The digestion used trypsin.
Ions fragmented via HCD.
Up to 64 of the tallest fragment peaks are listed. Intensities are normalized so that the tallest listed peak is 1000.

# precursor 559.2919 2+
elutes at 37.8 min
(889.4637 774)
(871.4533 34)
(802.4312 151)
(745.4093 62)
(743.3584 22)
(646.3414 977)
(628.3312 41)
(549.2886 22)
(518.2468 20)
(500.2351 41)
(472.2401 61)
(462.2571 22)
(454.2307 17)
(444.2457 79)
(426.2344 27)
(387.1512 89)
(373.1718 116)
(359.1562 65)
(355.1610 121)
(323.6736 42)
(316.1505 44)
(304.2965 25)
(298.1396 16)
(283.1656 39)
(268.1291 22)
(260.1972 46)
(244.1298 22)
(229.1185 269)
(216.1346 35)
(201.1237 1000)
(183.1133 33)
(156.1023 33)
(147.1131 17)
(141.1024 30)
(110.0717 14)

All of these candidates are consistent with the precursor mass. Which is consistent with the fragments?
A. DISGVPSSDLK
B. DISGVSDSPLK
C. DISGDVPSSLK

Option A. Matching b and y ions: 14 for A, 11 for B and 8 for C.

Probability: 99%
Identified fragments: 147.1131 y1 | 201.1237 a2 | 229.1185 b2 | 244.1298 internal SGV | 260.1972 y2 | 298.1396 b3-H2O | 316.1505 b3 | 323.6736 y6(2+) | 355.1610 b4-H2O | 373.1718 b4 | 387.1512 internal PSSD | 444.2457 y4-H2O | 454.2307 b5-H2O | 462.2571 y4 | 472.2401 b5 | 500.2351 internal PSSDL | 549.2886 y5 | 628.3312 y6-H2O | 646.3414 y6 | 743.3584 b8 | 745.4093 y7 | 802.4312 y8 | 871.4533 y9-H2O | 889.4637 y9